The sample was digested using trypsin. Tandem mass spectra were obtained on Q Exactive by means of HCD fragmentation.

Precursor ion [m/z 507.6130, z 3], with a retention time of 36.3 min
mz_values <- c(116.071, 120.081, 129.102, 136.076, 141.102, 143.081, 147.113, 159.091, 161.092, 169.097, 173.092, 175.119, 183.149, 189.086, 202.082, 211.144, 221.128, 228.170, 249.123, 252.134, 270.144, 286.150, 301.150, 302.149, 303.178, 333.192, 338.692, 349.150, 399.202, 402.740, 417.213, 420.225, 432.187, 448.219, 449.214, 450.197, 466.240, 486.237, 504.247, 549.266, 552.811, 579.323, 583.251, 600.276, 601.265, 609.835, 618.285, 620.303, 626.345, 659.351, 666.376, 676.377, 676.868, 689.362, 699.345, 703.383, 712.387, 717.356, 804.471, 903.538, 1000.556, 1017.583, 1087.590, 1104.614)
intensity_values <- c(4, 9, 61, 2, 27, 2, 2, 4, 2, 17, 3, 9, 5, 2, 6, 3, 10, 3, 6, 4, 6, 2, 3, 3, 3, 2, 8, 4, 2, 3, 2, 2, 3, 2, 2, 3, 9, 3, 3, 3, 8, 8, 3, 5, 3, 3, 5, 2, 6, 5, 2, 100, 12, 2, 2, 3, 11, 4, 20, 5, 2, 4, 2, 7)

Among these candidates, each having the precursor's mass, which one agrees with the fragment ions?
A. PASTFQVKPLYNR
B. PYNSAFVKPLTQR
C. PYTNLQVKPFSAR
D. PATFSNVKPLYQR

The answer is D. For the b and y ions, the match counts are 6 for A, 4 for B, 6 for C and 21 for D.

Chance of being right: 0.99
What each peak is: y1 (175.119), y2 (303.178), y3 (466.240), y4 (579.323), y5 (676.377), y5++ (338.692), y6 (804.471), y6++ (402.740), y7 (903.538), y8 (1017.583), y9 (1104.614), y9++ (552.811), y10++ (626.345), y11++ (676.868), y12++ (712.387), b2 (169.097), b3 (270.144), b4 (417.213), b5 (504.247), b6 (618.285), b7 (717.356), y2-NH3 (286.150), y3-NH3 (449.214), y5-NH3 (659.351), y8-NH3 (1000.556), y9-NH3 (1087.590), y12-H2O++ (703.383), b3-H2O (252.134), b4-H2O (399.202), b5-H2O (486.237), b6-H2O (600.276), b6-NH3 (601.265), b7-H2O (699.345), a2 (141.102), a7 (689.362), int AT (173.092), int PL-CO (183.149), int SN (202.082), int PL (211.144), int TF-CO (221.128), int VK (228.170), int TF (249.123), int SNV (301.150), int FSN (349.150), int FSNV (448.219), int TFSN (450.197), F immonium (120.081), Y immonium (136.076)